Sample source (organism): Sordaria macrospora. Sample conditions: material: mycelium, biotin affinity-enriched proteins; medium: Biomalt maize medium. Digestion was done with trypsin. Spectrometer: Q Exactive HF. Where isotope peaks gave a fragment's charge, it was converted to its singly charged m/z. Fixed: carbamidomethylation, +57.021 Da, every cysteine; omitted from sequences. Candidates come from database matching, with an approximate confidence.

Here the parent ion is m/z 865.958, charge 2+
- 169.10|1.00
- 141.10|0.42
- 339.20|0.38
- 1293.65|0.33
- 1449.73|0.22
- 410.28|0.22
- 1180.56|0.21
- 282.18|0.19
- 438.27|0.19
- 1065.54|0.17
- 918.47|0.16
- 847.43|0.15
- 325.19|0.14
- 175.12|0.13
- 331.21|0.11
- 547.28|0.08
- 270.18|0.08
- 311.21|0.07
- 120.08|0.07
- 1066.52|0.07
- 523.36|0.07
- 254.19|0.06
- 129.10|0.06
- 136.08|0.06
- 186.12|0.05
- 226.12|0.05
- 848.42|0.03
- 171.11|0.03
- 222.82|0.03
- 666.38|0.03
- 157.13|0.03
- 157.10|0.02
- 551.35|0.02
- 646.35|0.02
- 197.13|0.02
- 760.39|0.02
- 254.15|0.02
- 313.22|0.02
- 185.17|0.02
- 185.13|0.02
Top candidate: PAIGVLDFASNVSEGVR
Confidence in the match: firm
Chemical formula: C76H123N21O25
Share of listed intensity explained: 90%
Backbone bonds with an ion: 13 of 16
From protein: Vacuolar protein sorting-associated protein (SMACR_09548, A0A8S8ZY54)
Species: Sordaria macrospora
Observed mass: 1729.901 Da
Residues whose order the peaks leave open: P1-A2, S13-E14, G15-V16
Annotation:
120.08,immonium F
129.10,internal GV-CO
141.10,a2
157.10,internal GV
157.13,internal AI-CO
169.10,b2
171.11,internal IG
175.12,y1
185.13,internal AI
254.19,a3
270.18,internal IGV
282.18,b3
311.21,a4
331.21,y3
339.20,b4
410.28,a5
438.27,b5
523.36,a6
547.28,y5
551.35,b6
646.35,y6
666.38,b7
760.39,y7
847.43,y8
918.47,y9
1065.54,y10
1180.56,y11
1293.65,y12
1449.73,y14